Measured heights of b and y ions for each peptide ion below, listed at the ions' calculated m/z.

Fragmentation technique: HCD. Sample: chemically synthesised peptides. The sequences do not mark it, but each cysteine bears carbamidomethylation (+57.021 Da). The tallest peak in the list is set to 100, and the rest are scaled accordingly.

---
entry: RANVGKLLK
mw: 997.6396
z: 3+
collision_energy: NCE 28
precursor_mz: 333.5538
mz: [147.11, 171.60, 228.15, 251.19, 260.20, 279.70, 313.69, 342.19, 370.23, 373.28, 426.77, 441.26, 498.28, 501.38, 558.40, 626.37, 739.46]
intensity: [31, 1, 14, 1, 19, 5, 4, 100, 22, 19, 5, 11, 32, 9, 27, 18, 9]
ann: ["y1", "b3++", "b2", "y4++", "y2", "y5++", "b6++", "b3", "b7++", "y3", "b8++", "b4", "b5", "y4", "y5", "b6", "b7"]

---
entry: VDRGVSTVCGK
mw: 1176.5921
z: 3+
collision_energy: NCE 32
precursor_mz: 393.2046
mz: [147.11, 204.13, 214.62, 215.10, 232.12, 282.64, 364.16, 371.20, 428.23, 463.23, 482.26, 527.29, 539.77, 564.28, 614.33, 651.31, 715.37]
intensity: [13, 38, 1, 2, 3, 1, 100, 8, 26, 38, 8, 21, 26, 16, 7, 14, 11]
ann: ["y1", "y2", "b4++", "b2", "y4++", "y5++", "y3", "b3", "b4", "y4", "y9++", "b5", "y10++", "y5", "b6", "y6", "b7"]

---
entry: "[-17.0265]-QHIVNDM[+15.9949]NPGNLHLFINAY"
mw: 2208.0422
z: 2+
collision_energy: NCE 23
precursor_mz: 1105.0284
mz: [249.10, 362.18, 461.25, 575.29, 627.31, 690.32, 740.40, 791.88, 837.36, 865.41, 921.95, 924.44, 951.40, 978.97, 1014.49, 1104.58, 1258.66, 1372.70, 1519.74, 1582.74, 1748.81]
intensity: [4, 11, 8, 4, 2, 5, 3, 3, 2, 7, 17, 2, 7, 15, 17, 100, 10, 2, 3, 2, 3]
ann: ["b2", "b3", "b4", "b5", "y5", "b6", "y6", "b14++", "b7", "b15++", "b16++", "y16++", "b8", "b17++", "b18++", "y9", "y11", "y12", "y13", "b14", "y15"]

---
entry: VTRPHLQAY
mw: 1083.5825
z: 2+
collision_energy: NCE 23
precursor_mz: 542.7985
mz: [182.08, 201.12, 253.12, 296.17, 352.71, 357.22, 381.18, 416.74, 442.74, 452.26, 493.26, 494.26, 591.34, 704.42, 728.37, 832.48, 884.47, 985.52]
intensity: [9, 1, 11, 1, 3, 10, 10, 79, 2, 100, 2, 4, 12, 23, 10, 14, 2, 2]
ann: ["y1", "b2", "y2", "b5++", "b6++", "b3", "y3", "b7++", "y7++", "b8++", "y8++", "y4", "b5", "b6", "y6", "b7", "y7", "y8"]

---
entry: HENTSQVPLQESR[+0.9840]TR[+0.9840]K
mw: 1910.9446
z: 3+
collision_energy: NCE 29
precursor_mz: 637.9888
mz: [147.11, 267.11, 285.12, 304.20, 349.15, 381.15, 398.68, 405.25, 447.21, 453.74, 482.20, 510.28, 558.80, 562.33, 569.23, 608.34, 649.36, 697.29, 778.41, 796.36, 906.46, 1006.50, 1019.55, 1116.60, 1134.55]
intensity: [10, 14, 4, 2, 7, 2, 12, 8, 10, 2, 8, 1, 41, 3, 11, 3, 12, 87, 17, 100, 16, 6, 6, 32, 2]
ann: ["y1", "b2", "b5++", "y2", "b6++", "b3", "b7++", "y3", "b8++", "y7++", "b4", "y8++", "y9++", "y4", "b5", "y10++", "y5", "b6", "y6", "b7", "y7", "b9", "y8", "y9", "b10"]

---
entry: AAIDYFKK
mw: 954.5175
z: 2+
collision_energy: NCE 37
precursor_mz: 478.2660
mz: [143.08, 147.11, 256.17, 275.21, 293.17, 350.69, 371.19, 407.23, 422.28, 442.75, 534.26, 585.34, 700.37, 813.45, 884.49]
intensity: [49, 30, 5, 76, 2, 3, 5, 9, 43, 5, 1, 51, 100, 29, 7]
ann: ["b2", "y1", "b3", "y2", "y4++", "y5++", "b4", "y6++", "y3", "y7++", "b5", "y4", "y5", "y6", "y7"]

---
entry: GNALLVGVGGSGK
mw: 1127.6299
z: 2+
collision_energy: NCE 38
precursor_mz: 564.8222
mz: [147.11, 172.07, 204.13, 243.11, 291.17, 348.19, 356.19, 405.21, 469.28, 504.28, 561.30, 660.37, 773.45, 886.54, 957.57]
intensity: [7, 76, 16, 91, 20, 22, 19, 70, 4, 19, 100, 72, 41, 13, 3]
ann: ["y1", "b2", "y2", "b3", "y3", "y4", "b4", "y5", "b5", "y6", "y7", "y8", "y9", "y10", "y11"]

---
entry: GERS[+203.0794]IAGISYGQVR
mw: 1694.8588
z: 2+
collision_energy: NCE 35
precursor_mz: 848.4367
mz: [175.12, 274.19, 343.17, 709.36, 755.40, 879.47, 950.51, 1063.59, 1353.70]
intensity: [100, 16, 48, 47, 74, 59, 82, 21, 40]
ann: ["y1", "y2", "b3", "y6", "y12++", "y8", "y9", "y10", "y11"]

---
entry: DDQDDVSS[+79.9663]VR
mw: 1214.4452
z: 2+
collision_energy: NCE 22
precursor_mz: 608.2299
mz: [175.12, 231.06, 274.19, 359.12, 441.19, 474.15, 493.20, 528.22, 589.17, 627.29, 688.24, 742.31, 775.27, 857.34, 942.27, 985.40]
intensity: [24, 30, 17, 40, 31, 30, 70, 100, 34, 36, 39, 54, 10, 93, 1, 6]
ann: ["y1", "b2", "y2", "b3", "y3", "b4", "y8++", "y4", "b5", "y5", "b6", "y6", "b7", "y7", "b8", "y8"]